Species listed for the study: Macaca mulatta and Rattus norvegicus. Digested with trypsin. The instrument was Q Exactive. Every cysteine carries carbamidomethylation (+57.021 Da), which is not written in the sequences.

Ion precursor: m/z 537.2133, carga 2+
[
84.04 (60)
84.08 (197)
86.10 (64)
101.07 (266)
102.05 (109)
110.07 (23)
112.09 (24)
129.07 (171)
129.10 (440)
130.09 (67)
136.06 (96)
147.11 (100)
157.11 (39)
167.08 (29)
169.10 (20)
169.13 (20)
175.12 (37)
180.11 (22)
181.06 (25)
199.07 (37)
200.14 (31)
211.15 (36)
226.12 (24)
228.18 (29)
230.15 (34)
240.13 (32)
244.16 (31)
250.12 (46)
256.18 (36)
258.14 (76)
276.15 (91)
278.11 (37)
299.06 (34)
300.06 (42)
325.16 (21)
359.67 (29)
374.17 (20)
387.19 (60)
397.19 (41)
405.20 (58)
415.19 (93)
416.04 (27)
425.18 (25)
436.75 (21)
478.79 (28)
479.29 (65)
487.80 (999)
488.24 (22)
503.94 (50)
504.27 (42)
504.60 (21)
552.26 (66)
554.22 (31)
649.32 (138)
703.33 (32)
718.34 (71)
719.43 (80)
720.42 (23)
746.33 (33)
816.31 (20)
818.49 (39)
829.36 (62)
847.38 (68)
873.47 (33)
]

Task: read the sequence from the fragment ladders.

Precursor: m/z 537.2133; charge: 2+; neutral mass: 1072.412 Da.

The y series goes from the C-terminus, and its starting value is water plus a proton (19.018):
y1 147.11: +128.09 = K
y2 276.15: +129.04 = E
y3 405.20: +129.05 = E
y4 552.26: +147.06 = F
y5 649.32: +97.06 = P
y6 816.31: +166.99 = S(+79.97)
Subtracting the last y ion from MH+: 257.11 = a gap that may be A + W, or E + Q (this step gives no order)

From these steps alone: <gap 257.11>S(+79.97)PFEEK.

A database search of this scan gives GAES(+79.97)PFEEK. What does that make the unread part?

Gap 257.11 -> GAE (257.101)
Peptide mass: 1072.411 Da (calculated).

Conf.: high
Ion assignments: 147.11 (y1); 276.15 (y2); 405.20 (y3); 552.26 (y4); 649.32 (y5); 325.16 (y5++); 816.31 (y6); 129.07 (b2); 129.10 (y1-H2O); 130.09 (y1-NH3); 258.14 (y2-H2O); 387.19 (y3-H2O); 718.34 (y6-H3PO4); 359.67 (y6-H3PO4++); 847.38 (y7-H3PO4); 101.07 (a2); 374.17 (internal PFE); 84.04 (imm(E-H2O)); 84.08 (imm(K-NH3)); 102.05 (imm(E))